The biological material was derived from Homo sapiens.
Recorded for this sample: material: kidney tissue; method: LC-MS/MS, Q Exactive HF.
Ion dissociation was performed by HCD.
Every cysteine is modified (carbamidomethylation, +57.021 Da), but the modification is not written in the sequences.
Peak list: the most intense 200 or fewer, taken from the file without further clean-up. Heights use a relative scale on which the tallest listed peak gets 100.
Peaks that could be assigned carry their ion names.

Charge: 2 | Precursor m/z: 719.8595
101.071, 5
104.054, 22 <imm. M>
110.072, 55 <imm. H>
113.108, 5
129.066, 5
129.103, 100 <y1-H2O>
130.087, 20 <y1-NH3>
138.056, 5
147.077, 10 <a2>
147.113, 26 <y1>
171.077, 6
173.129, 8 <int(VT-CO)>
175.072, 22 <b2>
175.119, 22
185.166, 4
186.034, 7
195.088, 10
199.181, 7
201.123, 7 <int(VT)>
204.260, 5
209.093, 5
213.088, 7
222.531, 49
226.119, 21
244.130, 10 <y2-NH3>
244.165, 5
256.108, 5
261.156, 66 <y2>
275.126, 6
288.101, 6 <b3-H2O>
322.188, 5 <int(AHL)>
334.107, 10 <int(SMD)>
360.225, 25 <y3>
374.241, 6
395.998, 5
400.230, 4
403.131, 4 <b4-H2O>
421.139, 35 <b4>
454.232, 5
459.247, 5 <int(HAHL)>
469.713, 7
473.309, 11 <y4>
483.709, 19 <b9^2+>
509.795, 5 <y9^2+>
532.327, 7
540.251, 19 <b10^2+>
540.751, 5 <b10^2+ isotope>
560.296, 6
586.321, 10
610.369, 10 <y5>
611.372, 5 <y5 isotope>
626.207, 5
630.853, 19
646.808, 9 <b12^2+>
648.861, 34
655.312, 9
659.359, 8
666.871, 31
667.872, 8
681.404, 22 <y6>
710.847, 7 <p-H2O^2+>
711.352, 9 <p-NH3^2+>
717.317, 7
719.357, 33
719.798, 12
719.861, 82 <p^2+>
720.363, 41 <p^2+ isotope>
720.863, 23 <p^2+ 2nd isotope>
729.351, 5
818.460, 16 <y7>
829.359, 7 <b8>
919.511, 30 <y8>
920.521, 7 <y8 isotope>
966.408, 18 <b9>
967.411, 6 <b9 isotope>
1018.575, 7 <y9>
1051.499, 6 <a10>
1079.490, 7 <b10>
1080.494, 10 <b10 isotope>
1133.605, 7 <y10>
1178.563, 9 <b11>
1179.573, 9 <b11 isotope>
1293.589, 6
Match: SSMDVTHAHLVNK
Probability: 99%
Modifications: none; Formula: C60H99N19O20S; Cleavages seen: 11 of 12; Source protein: Glycine N-acyltransferase (GLYAT, Q6IB77); Location: 171-183; Organism: Homo sapiens; Precursor neutral mass: 1437.704 Da